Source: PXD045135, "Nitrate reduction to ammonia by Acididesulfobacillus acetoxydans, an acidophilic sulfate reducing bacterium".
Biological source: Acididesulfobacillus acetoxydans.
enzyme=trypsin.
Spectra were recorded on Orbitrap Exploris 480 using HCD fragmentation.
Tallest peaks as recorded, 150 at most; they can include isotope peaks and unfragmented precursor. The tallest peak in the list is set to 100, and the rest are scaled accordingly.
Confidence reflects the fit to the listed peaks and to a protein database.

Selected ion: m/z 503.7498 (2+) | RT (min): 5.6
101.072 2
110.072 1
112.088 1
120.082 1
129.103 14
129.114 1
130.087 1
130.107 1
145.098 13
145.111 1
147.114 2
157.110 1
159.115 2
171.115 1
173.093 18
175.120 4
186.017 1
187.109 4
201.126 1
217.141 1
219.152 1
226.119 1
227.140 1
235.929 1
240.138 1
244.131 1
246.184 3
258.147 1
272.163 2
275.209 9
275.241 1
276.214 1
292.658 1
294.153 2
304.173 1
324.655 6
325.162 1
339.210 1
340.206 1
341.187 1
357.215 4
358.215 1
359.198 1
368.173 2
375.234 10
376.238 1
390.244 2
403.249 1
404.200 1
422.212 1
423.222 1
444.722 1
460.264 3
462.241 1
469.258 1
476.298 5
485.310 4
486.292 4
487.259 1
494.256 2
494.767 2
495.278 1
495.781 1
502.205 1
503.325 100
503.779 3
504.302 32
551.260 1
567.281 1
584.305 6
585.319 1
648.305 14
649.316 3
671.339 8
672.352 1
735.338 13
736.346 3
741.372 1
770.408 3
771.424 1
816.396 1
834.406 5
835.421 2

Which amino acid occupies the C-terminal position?
K = lysine.

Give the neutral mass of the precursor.
Take the m/z, subtract 1.00728, multiply what remains by 2, and you get 1005.485 Da.

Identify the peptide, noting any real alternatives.
TAVSPEQM[+15.9949]K (confidence 99%)

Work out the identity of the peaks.
101.072 [Q immonium], 129.103 [y1-H2O], 130.087 [y1-NH3], 130.107 [y1-H2O iso1], 145.098 [a2], 147.114 [y1], 173.093 [b2], 240.138 [int. AVS-H2O], 258.147 [int. AVS], 272.163 [b3], 292.658 [y5-CH4SO(2+)], 294.153 [y2], 324.655 [y5(2+)], 341.187 [b4-H2O], 359.198 [b4], 368.173 [y6(2+)], 404.200 [y3-H2O], 422.212 [y3], 444.722 [y8-NH3(2+)], 551.260 [y4], 567.281 [b6-H2O], 584.305 [y5-CH4SO], 648.305 [y5], 671.339 [y6-CH4SO], 735.338 [y6], 736.346 [y6 iso1], 770.408 [y7-CH4SO], 816.396 [y7-H2O], 834.406 [y7]

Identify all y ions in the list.
y1, y2, y3, y4, y5, y6 and y7.

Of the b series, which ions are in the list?
b2, b3 and b4.

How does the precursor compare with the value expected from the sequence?
Taking 503.7473 as the calculated m/z, the error equals +4.9 ppm.